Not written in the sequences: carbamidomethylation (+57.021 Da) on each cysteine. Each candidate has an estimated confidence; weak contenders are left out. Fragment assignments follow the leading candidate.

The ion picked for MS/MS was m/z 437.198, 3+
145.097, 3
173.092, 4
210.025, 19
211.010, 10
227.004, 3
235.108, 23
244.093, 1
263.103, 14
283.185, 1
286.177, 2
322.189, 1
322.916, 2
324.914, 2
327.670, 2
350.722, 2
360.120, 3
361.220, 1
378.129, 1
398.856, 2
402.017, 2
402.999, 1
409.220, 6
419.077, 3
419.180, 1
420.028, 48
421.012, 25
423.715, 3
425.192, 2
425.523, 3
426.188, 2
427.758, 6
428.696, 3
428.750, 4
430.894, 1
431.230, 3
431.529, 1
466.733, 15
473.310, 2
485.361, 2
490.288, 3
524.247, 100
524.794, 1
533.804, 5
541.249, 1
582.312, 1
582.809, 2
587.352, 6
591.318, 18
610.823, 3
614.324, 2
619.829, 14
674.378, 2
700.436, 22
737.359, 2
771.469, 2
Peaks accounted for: y3 +VSR at 361.220 | y7++ at 409.220 | y8++ +D at 466.733 | y9++ +D at 524.247 | y10+++ +F at 398.856 | b2 +DF at 263.103 | b3 +D at 378.129 | b3-H2O at 360.120 | a2 at 235.108
Candidate: DFDDGHVYVSR, strong, 90%
PTMs: none | Formula: C57H80N16O20 | Monoisotopic mass: 1308.5735 Da | Cleavages seen: 5 of 10 | Observed mass: 1308.572 Da | Residues whose order the peaks leave open: G5-Y8, V9-R11

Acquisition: Organism(s): Staphylococcus aureus. The sample: strain: USA300 JE2; material: cells; medium: tryptic soy agar with 100 mM MgCl2; time: 24 h growth; extract: streptavidin enrichment of probe-labelled proteins. Digestion: trypsin. Instrument: LTQ Orbitrap, CID.